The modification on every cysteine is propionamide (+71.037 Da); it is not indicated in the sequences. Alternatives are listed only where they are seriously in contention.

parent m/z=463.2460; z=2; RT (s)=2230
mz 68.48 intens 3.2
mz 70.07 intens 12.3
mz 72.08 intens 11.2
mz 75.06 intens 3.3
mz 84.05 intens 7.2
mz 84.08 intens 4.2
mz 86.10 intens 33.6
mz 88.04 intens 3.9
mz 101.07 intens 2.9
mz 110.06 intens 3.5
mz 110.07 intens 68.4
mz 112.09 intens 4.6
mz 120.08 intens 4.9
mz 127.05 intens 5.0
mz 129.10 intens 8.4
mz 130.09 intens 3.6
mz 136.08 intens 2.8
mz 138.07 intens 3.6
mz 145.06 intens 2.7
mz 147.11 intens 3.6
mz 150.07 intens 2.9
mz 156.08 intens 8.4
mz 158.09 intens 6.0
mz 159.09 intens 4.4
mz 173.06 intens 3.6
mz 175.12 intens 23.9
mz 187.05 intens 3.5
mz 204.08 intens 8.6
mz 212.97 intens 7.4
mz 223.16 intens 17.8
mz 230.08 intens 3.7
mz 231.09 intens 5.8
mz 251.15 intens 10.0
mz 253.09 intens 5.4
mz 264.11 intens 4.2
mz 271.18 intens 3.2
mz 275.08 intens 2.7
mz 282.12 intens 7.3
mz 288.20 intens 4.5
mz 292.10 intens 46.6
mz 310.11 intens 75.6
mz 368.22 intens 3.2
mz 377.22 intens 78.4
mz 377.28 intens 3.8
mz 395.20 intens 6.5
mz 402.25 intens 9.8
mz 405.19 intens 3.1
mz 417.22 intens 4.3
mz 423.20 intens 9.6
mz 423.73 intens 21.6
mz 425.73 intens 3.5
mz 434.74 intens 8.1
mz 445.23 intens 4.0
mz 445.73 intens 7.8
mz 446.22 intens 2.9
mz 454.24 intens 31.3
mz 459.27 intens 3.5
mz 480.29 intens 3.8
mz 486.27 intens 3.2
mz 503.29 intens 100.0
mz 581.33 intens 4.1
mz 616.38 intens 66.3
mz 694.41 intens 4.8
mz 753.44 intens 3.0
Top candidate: GDHLTNLR - 75%; alternatively GDHITNLR - 25%
Measured neutral mass: 924.477 Da
Labelled peaks for the leading candidate:
| m/z | ion |
|---|---|
| 503.29 | y4 |
| 377.22 | y6(2+) |
| 310.11 | b3 |
| 110.07 | H immonium |
| 616.38 | y5 |
| 292.10 | b3-H2O |
| 86.10 | L/I immonium |
| 454.24 | precursor-H2O(2+) |
| 175.12 | y1 |
| 223.16 | internal-HL-CO |
| 251.15 | internal-HL |
| 402.25 | y3 |
| 423.20 | b4 |
| 434.74 | y7(2+) |
| 282.12 | a3 |
| 395.20 | a4 |
| 158.09 | y1-NH3 |
| 253.09 | internal-DH |
| 112.09 | R-NH3 immonium |
| 288.20 | y2 |
| 88.04 | D immonium |
| 173.06 | b2 |
| 425.73 | y7-H2O(2+) |
| 368.22 | y6-H2O(2+) |
| 271.18 | y2-NH3 |
| 486.27 | y4-NH3 |
| 405.19 | b4-H2O |
| 753.44 | y6 |
| 145.06 | a2 |

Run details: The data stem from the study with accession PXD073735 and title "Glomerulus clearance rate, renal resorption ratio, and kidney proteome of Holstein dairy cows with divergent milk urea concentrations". Sample: Bos taurus. Digestion enzyme: trypsin. What were the spectra measured on? Q Exactive HF.